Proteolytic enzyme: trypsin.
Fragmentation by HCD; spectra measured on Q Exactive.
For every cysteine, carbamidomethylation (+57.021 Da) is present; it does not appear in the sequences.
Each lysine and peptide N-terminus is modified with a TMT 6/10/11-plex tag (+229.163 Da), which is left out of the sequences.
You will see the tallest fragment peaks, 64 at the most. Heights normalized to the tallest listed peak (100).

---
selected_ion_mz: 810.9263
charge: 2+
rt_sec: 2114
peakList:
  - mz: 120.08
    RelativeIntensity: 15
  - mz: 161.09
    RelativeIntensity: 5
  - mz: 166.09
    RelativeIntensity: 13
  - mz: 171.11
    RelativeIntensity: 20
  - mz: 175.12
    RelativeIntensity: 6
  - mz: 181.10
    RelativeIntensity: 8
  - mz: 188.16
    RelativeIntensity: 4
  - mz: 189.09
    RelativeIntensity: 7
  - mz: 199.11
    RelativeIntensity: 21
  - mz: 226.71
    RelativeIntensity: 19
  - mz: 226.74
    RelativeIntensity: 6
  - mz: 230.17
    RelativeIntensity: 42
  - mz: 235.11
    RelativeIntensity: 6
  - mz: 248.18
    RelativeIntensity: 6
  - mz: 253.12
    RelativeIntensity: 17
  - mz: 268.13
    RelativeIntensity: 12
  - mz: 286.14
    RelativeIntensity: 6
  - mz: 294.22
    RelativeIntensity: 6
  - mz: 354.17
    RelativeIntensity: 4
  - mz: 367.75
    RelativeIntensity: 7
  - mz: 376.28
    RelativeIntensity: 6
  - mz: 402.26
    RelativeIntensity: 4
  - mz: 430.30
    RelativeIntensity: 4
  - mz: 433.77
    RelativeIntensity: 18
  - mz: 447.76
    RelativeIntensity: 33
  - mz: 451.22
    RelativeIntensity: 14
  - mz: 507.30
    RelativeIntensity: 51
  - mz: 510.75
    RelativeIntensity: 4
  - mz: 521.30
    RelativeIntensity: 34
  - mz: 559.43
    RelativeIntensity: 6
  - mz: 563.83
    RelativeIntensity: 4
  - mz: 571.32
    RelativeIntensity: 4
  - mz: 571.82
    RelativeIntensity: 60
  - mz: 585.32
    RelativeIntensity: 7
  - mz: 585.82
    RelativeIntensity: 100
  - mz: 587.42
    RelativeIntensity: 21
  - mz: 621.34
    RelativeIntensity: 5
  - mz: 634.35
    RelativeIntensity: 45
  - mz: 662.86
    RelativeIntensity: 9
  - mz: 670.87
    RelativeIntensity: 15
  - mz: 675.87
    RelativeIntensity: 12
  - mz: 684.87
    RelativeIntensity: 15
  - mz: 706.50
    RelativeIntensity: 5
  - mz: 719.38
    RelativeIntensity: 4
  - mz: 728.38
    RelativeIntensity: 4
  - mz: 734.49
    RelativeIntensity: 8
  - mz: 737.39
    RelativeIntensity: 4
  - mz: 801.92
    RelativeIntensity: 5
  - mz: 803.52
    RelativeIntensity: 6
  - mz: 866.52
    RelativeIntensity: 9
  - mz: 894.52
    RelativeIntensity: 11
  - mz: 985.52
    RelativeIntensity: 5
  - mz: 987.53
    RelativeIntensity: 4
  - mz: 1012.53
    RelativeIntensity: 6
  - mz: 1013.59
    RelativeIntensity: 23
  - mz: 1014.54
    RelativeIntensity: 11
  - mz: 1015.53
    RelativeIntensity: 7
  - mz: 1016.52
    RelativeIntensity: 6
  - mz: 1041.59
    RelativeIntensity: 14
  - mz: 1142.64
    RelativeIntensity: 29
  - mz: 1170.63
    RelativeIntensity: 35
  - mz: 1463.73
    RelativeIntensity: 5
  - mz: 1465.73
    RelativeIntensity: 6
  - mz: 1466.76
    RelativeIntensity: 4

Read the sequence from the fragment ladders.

Since the precursor at m/z 810.9263 has charge 2+, its neutral mass is 1619.838 Da.

y series from the C-terminal end, starting value H2O + H+ (19.018):
y1 166.09: +147.07 = F
y2 253.12: +87.03 = S
y3 354.17: +101.05 = T
y4 451.22: +97.05 = P
Intact peptide (MH+) less the final y ion: 1169.63 = unidentified residues

b series | from N-terminus | start H+ (1.007):
b1 587.42: +586.41 = K(+229.16) with the terminal +229.16
b2 734.49: +147.07 = F
b3 894.52: +160.03 = C(+57.02)
b4 1041.59: +147.07 = F
b5 1170.63: +129.04 = E

The sequence assigned to this spectrum is KFCFEPTSF, and its computed mass is 1619.842 Da.

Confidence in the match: 99%
Peak assignments:
166.09 → y1
253.12 → y2
354.17 → y3
451.22 → y4
587.42 → b1
734.49 → b2
894.52 → b3
1041.59 → b4
521.30 → b4++
1170.63 → b5
585.82 → b5++
634.35 → b6++
684.87 → b7++
728.38 → b8++
235.11 → y2-H2O
675.87 → b7-H2O++
719.38 → b8-H2O++
559.43 → a1
706.50 → a2
866.52 → a3
1013.59 → a4
1142.64 → a5
801.92 → prec-H2O++
161.09 → internal TS-CO
171.11 → internal PT-CO
181.10 → internal PT-H2O
189.09 → internal TS
199.11 → internal PT
268.13 → internal PTS-H2O
286.14 → internal PTS
120.08 → F immonium
230.17 → whole tag